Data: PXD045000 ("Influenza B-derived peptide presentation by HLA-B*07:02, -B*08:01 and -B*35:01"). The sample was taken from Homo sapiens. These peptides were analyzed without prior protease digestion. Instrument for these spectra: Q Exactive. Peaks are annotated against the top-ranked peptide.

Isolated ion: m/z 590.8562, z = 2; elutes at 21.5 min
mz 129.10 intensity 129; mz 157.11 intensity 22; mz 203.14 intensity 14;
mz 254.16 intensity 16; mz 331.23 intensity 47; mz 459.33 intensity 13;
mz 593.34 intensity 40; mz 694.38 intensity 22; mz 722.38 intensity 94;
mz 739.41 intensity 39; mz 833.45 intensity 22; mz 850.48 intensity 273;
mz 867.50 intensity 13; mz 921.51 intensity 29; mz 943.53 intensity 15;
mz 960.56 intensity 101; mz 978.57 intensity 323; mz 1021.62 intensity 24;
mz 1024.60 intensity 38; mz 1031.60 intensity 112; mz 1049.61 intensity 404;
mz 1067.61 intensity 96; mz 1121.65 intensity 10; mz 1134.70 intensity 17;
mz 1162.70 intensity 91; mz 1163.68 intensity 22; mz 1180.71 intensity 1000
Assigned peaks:
1180.71 precursor
1049.61 b9
978.57 b8
850.48 b7
1031.60 b9-H2O
960.56 b8-H2O
722.38 b6
331.23 y3
593.34 b5
1024.60 y9
1021.62 a9
694.38 a6
833.45 b7-NH3
254.16 b2
203.14 y2
459.33 y4
Peptide call: RPPLEEKKAL, probability 99%
PTMs: none; Molecular formula: C53H93N15O15; Monoisotopic mass: 1179.6976 Da; Precursor mass error: +0.2 ppm; Bonds covered: 7 of 9; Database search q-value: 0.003; Source protein: Pleckstrin homology domain-containing family A member 2 (PLEKHA2, Q9HB19); Residues: 335-344; Protein's organism: Homo sapiens; Measured neutral mass: 1179.698 Da; Order taken from the database: P3-E5